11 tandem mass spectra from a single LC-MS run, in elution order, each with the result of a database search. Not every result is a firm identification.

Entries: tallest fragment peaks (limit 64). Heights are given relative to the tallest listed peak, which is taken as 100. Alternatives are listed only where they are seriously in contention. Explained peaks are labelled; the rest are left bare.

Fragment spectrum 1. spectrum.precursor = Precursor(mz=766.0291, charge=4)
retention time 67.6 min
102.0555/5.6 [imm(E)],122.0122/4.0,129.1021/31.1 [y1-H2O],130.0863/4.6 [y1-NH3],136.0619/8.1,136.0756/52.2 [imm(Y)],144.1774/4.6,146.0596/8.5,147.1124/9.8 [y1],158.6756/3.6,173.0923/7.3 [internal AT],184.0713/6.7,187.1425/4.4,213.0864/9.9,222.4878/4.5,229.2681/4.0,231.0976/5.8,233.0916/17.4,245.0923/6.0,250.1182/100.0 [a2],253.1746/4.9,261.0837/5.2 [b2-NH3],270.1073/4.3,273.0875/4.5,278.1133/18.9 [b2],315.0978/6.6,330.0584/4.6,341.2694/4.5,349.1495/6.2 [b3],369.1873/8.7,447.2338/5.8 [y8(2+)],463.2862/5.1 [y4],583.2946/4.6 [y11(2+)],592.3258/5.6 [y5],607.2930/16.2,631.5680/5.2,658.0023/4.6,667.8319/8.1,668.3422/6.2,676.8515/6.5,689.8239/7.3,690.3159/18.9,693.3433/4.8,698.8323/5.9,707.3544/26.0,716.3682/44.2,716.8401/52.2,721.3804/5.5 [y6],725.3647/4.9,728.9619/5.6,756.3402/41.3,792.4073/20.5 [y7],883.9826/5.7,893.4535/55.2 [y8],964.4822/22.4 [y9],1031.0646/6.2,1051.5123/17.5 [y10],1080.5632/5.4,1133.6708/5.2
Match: NYAES[+79.9663]DHS[+79.9663]EDEDNDNNSATAEESTKK via the M+1 peak - 75%

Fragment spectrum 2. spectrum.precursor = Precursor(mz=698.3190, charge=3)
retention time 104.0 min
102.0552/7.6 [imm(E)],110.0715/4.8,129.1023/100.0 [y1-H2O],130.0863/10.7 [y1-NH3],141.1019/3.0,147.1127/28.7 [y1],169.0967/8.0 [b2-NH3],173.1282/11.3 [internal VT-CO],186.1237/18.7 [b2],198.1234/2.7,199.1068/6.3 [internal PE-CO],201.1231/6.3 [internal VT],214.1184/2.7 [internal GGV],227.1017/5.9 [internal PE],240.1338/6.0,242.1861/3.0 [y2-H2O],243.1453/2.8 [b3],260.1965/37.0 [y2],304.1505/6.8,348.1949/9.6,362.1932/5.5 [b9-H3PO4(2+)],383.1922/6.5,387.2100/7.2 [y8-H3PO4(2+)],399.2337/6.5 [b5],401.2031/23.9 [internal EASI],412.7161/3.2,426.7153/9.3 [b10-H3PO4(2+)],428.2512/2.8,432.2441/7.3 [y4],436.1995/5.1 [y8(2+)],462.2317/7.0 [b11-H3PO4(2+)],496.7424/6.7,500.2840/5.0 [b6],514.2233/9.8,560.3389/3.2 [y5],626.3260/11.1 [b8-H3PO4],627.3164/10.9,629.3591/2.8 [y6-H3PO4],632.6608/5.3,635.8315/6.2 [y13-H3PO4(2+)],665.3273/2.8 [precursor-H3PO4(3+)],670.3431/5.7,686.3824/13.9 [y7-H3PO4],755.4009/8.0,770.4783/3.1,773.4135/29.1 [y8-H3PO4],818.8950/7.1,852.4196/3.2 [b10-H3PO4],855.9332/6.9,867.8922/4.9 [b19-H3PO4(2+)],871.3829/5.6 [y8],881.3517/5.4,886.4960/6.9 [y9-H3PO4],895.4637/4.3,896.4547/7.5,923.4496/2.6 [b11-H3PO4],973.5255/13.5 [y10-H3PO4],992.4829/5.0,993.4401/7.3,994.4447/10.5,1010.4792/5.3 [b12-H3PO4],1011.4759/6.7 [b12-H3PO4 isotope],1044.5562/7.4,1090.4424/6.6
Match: GKGGVTGS[+79.9663]PEASISGS[+79.9663]KGDLK via the M+1 peak - 90%; else GKGGVTGS[+79.9663]PEASIS[+79.9663]GSKGDLK via the M+1 peak - 5%
Explained intensity: 73%
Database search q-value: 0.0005
Residues the ladder does not order: G1-K2, G4-V5, G7-I13, S14-S16, G18-D19

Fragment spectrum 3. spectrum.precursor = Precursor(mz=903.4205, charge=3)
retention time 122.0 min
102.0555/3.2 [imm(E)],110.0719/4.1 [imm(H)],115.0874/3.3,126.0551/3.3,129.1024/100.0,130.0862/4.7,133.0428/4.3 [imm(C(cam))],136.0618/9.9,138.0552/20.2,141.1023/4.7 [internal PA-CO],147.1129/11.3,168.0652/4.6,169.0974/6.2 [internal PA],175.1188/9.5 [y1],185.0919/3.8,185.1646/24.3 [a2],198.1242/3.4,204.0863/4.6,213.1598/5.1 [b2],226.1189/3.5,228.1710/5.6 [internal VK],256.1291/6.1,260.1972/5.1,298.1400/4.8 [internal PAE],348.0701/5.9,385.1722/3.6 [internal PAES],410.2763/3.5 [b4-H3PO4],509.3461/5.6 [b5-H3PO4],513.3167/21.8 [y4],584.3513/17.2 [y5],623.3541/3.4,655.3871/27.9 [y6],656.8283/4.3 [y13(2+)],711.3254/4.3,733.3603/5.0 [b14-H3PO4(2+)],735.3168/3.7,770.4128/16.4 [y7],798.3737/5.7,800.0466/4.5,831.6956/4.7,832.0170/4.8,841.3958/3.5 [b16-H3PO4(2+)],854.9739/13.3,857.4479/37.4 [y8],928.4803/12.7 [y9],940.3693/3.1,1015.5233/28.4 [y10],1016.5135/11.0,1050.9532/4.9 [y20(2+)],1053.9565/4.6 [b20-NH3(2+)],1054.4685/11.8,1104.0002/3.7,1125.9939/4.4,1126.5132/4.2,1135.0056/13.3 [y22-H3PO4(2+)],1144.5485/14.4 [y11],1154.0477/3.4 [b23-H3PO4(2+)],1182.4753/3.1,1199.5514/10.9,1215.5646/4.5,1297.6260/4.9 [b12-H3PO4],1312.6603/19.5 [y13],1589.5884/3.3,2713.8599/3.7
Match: LVKS[+79.9663]VSESHTSC[+57.0215]PAESASDAAPLQR via the M+1 peak - 65%; else LVKSVSESHTS[+79.9663]C[+57.0215]PAESASDAAPLQR via the M+1 peak - 10%; else LVKSVSES[+79.9663]HTSC[+57.0215]PAESASDAAPLQR via the M+1 peak - 10%; else LVKSVSESHT[+79.9663]SC[+57.0215]PAESASDAAPLQR via the M+1 peak - 5%

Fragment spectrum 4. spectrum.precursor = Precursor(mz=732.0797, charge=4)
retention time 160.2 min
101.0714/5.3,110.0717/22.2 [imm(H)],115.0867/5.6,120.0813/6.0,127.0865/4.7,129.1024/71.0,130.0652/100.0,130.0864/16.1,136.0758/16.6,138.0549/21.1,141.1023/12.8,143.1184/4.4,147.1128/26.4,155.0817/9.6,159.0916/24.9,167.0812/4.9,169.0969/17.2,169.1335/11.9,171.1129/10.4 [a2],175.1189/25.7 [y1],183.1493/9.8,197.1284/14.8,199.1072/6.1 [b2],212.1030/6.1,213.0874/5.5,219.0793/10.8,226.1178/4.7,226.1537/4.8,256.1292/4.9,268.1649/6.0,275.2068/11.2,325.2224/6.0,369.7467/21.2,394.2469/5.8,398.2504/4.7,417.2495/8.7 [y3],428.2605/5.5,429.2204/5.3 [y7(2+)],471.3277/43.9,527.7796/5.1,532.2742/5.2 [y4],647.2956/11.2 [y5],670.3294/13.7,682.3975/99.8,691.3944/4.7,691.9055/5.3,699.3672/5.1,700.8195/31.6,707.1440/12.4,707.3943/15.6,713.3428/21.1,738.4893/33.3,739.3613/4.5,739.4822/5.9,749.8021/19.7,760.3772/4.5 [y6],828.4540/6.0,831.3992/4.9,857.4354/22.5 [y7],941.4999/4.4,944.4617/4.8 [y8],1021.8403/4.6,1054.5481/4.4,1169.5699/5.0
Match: TPNLVKHS[+79.9663]PSEDKMS[+79.9663]PASPIDDIER via the M+2 peak - 55%; else TPNLVKHSPS[+79.9663]EDKMS[+79.9663]PASPIDDIER via the M+2 peak - 10%; else TPNLVKHS[+79.9663]PS[+79.9663]EDKMSPASPIDDIER via the M+2 peak - 10%

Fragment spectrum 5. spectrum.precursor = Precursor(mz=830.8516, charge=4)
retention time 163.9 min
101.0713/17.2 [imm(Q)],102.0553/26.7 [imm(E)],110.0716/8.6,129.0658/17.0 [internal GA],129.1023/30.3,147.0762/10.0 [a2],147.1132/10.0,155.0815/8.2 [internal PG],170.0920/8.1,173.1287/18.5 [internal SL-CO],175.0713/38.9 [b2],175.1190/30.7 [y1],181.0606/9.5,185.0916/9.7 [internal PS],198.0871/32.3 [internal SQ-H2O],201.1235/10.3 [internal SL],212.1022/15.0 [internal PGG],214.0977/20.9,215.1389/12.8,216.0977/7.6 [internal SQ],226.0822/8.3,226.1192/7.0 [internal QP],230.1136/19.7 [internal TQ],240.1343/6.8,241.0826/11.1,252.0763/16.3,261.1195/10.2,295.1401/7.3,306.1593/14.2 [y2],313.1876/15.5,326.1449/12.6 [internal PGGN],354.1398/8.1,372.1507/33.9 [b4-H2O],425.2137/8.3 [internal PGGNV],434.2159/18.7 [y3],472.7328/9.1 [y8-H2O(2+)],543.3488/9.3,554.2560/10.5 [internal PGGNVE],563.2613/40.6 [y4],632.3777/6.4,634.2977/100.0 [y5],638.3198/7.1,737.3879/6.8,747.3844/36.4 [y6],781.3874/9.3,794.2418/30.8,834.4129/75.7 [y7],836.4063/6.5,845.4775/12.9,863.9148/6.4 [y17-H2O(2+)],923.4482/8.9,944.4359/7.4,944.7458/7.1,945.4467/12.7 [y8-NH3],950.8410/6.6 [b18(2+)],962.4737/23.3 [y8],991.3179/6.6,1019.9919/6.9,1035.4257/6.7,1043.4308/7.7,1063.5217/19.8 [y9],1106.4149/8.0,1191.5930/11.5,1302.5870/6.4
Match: SSSQPSSC[+57.0215]C[+57.0215]SDPS[+79.9663]KPGGNVEGATQSLAEQMR via the M+1 peak - 25%; else SSS[+79.9663]QPSSC[+57.0215]C[+57.0215]SDPSKPGGNVEGATQSLAEQMR via the M+1 peak - 15%; else SSSQPSSC[+57.0215]C[+57.0215]S[+79.9663]DPSKPGGNVEGATQSLAEQMR via the M+1 peak - 15%; else SSSQPSS[+79.9663]C[+57.0215]C[+57.0215]SDPSKPGGNVEGATQSLAEQMR via the M+1 peak - 15%

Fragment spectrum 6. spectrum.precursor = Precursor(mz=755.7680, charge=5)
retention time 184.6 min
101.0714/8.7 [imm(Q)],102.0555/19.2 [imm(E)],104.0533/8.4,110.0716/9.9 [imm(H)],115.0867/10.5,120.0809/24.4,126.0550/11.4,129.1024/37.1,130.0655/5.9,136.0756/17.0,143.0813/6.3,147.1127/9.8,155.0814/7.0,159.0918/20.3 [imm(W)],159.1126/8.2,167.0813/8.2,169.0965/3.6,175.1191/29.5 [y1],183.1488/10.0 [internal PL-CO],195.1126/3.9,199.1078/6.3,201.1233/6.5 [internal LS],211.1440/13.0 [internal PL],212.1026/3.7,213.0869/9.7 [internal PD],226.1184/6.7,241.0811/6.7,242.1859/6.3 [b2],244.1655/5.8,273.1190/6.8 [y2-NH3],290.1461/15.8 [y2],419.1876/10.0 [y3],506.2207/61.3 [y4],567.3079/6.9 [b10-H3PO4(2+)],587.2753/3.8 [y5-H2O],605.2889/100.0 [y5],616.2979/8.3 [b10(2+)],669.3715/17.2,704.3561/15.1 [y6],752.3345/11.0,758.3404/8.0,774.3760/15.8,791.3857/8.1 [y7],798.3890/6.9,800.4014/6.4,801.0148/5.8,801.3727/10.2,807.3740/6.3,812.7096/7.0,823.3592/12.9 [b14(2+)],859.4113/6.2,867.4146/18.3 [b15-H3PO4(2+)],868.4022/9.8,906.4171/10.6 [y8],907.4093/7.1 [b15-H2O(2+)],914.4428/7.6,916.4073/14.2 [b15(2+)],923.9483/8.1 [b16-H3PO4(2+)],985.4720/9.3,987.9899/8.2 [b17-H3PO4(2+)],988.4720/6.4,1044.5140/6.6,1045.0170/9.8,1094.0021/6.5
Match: KLSDHKLNNT[+79.9663]PDSDWLQLKPLAGTDDSVVSEDR via the M+1 peak - 45%; else KLS[+79.9663]DHKLNNTPDSDWLQLKPLAGTDDSVVSEDR via the M+1 peak - 45%

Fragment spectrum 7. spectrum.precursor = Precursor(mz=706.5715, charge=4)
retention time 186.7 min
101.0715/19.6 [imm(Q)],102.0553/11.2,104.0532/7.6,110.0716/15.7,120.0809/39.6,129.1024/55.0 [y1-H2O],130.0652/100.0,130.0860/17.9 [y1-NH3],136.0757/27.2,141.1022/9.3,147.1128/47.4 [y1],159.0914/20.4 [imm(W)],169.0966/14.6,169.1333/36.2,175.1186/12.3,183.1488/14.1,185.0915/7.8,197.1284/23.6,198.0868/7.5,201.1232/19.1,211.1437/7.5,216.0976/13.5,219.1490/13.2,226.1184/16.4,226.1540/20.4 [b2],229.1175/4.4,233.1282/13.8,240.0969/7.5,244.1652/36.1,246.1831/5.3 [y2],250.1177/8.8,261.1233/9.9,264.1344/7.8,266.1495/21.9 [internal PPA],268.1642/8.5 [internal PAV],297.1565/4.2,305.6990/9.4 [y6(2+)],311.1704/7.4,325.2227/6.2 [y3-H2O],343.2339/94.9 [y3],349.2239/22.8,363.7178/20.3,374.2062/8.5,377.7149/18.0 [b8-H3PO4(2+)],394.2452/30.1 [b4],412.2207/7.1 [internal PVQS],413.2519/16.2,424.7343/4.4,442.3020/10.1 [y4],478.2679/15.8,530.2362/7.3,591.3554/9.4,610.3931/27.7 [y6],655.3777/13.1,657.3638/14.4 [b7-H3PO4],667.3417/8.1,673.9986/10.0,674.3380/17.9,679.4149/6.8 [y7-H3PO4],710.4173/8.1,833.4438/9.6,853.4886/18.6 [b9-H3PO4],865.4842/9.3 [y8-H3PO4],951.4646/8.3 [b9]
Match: KPPAPPS[+79.9663]PVQSQS[+79.9663]PSTNWS[+79.9663]PAVPVK - 50%; else KPPAPPS[+79.9663]PVQSQSPS[+79.9663]TNWS[+79.9663]PAVPVK - 15%; else KPPAPPS[+79.9663]PVQS[+79.9663]QSPSTNWS[+79.9663]PAVPVK - 10%; else KPPAPPS[+79.9663]PVQSQSPST[+79.9663]NWS[+79.9663]PAVPVK - 5%

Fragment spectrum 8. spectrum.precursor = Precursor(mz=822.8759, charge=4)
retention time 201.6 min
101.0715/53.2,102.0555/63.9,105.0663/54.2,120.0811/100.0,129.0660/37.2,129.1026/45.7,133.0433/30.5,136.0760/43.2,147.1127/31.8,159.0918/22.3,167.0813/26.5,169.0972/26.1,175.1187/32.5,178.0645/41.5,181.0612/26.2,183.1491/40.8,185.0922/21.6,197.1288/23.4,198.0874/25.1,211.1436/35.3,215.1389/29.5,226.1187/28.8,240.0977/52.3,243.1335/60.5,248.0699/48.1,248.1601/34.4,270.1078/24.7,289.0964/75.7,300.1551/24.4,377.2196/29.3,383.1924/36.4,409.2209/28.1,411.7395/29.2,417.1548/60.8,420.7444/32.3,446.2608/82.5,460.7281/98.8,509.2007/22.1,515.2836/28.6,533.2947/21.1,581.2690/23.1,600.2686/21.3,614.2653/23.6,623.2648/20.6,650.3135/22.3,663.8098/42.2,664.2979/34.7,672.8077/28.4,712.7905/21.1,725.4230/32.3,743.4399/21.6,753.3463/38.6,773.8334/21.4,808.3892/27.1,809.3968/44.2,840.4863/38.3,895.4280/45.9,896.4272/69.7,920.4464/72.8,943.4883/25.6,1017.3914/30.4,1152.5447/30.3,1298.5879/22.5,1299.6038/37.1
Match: unassigned

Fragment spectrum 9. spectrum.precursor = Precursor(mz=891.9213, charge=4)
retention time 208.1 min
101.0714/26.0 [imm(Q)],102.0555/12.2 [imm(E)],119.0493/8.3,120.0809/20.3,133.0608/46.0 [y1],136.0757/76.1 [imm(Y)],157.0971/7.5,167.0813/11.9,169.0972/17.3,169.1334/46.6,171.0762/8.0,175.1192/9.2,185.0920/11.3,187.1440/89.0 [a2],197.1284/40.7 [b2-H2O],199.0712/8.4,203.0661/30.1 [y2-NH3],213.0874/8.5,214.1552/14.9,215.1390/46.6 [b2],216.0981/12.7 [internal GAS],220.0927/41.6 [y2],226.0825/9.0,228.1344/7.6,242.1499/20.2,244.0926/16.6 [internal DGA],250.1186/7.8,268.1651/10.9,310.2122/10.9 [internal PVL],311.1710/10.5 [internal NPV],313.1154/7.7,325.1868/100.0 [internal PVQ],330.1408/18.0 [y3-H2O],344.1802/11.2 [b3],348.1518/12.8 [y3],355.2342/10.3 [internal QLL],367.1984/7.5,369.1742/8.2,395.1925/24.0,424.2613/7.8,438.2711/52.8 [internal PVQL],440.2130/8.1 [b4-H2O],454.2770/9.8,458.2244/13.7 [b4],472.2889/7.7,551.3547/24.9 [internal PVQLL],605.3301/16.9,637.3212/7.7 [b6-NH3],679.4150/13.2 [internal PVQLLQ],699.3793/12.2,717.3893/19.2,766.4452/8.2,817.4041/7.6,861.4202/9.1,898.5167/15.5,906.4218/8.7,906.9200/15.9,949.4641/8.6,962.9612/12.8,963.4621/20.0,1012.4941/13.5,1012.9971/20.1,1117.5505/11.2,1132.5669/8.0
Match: TLENPVLAS[+79.9663]PPKEDEDGASEENYVPVQLLQSN via the M+2 peak - 55%

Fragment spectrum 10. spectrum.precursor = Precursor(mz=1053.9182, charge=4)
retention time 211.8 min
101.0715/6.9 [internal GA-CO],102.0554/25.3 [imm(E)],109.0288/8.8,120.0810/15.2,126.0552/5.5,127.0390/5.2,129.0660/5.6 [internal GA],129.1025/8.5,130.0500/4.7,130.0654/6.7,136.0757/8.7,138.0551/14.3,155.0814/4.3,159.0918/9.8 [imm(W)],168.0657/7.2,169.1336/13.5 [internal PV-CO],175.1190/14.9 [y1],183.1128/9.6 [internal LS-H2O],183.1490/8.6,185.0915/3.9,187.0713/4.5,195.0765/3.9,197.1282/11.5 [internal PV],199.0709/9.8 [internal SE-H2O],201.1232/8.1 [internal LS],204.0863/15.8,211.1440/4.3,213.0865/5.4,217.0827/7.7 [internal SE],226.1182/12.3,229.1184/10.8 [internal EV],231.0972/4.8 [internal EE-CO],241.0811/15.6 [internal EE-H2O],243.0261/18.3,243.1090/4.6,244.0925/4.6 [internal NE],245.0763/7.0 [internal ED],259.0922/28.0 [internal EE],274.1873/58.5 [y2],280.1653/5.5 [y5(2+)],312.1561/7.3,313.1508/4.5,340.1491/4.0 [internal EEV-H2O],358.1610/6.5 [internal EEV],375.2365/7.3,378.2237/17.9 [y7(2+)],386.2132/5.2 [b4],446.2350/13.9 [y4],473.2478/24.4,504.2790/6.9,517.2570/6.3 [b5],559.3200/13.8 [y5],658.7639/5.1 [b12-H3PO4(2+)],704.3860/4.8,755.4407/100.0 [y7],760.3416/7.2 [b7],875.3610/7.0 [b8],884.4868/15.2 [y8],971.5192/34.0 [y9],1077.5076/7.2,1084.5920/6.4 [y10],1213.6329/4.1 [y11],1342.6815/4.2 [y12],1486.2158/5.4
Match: RGATMNEDS[+79.9663]NEEEEES[+79.9663]ENDWEEVEELSEPVLGDVR via the M+1 peak - 80%; else RGATMNEDS[+79.9663]NEEEEES[+79.9663]EN[+0.9840]DWEEVEELSEPVLGDVR - 5%

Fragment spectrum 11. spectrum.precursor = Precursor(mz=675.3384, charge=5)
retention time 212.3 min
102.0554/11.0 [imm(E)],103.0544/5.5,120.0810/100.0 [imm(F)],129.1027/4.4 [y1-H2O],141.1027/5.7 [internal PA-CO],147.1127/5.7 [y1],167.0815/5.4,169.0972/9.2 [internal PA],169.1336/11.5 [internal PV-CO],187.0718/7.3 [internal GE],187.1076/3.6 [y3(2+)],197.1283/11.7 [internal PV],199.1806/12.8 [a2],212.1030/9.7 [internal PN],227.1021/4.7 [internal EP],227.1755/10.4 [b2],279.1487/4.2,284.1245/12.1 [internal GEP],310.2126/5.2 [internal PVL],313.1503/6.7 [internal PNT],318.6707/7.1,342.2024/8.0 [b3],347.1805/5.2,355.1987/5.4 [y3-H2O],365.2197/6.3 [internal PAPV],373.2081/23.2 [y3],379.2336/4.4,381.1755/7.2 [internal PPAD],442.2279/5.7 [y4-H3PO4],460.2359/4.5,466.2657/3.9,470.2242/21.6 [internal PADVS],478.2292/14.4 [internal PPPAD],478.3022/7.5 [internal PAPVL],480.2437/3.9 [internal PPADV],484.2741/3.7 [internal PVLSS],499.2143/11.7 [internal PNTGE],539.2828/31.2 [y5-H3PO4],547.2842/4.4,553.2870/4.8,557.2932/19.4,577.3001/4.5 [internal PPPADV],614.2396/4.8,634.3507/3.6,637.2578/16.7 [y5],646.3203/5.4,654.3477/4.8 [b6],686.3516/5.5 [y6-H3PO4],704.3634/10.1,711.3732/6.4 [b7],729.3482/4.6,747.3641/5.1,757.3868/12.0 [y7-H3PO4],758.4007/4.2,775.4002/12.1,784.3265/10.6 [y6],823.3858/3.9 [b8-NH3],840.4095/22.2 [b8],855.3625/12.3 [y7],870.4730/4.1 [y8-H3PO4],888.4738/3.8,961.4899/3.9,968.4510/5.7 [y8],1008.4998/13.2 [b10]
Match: ILDPNTGEPAPVLSSPPPADVSTFLAFPS[+79.9663]PEK via the M+2 peak - 90%
Explained intensity: 80%
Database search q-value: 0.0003
Residues the ladder does not order: P4-T6, P9-A10, P11-F24, P28-S29, P30-E31

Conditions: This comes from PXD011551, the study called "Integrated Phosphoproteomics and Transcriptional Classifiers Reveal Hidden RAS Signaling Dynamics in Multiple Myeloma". Sample from Homo sapiens. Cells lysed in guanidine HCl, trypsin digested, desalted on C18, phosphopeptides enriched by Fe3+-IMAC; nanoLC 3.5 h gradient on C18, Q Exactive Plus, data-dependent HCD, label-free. Sample conditions: health: multiple myeloma; strain: AMO-1; extract: phosphopeptide enrichment (Fe3+-IMAC). The digesting enzyme was trypsin. Peptides were fragmented with HCD and the spectra were recorded on Q Exactive Plus.